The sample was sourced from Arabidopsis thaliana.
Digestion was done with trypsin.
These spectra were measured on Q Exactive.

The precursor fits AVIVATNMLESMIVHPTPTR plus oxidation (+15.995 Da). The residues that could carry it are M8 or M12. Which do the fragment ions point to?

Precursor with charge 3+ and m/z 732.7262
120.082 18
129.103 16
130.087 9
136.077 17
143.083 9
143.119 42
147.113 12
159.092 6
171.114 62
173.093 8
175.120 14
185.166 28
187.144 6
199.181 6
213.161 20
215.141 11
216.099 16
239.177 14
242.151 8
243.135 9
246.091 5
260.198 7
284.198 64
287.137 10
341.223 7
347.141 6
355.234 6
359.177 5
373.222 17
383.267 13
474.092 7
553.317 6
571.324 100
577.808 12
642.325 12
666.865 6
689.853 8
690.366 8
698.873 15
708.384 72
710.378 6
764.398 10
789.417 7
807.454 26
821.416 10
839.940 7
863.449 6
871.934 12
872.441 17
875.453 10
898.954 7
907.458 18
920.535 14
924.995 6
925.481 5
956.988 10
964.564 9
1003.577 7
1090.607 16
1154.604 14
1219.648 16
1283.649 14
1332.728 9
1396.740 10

y12²⁺ at 698.873, y10 at 1154.604 and y11 at 1283.649 can be explained by M12 but not by M8. The position is M12, as in AVIVATNMLESM[Oxidation]IVHPTPTR.

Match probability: 0.99
Fragment annotation:
ion	m/z
a2	143.119
b2	171.114
int. AT	173.093
y1	175.120
int. VI-CO	185.166
int. VI	213.161
int. LE-CO	215.141
int. TN	216.099
int. LE	243.135
int. NM	246.091
b3	284.198
int. ATN	287.137
int. TNM	347.141
int. NML	359.177
y3	373.222
b4	383.267
y5-H2O	553.317
y5	571.324
y10²⁺	577.808
y11²⁺	642.325
y6-H2O	690.366
y12²⁺	698.873
y6	708.384
y13²⁺	764.398
y14-CH4SO²⁺	789.417
y7	807.454
y14²⁺	821.416
y15-CH4SO²⁺	839.940
y15²⁺	871.934
y15²⁺+i	872.441
y16-CH4SO²⁺	875.453
y16-NH3²⁺	898.954
y16²⁺	907.458
y8	920.535
y17-CH4SO²⁺	924.995
y17²⁺	956.988
y9-CH4SO	1003.577
y10-CH4SO	1090.607
y10	1154.604
y11-CH4SO	1219.648
y11	1283.649
y12-CH4SO	1332.728
y12	1396.740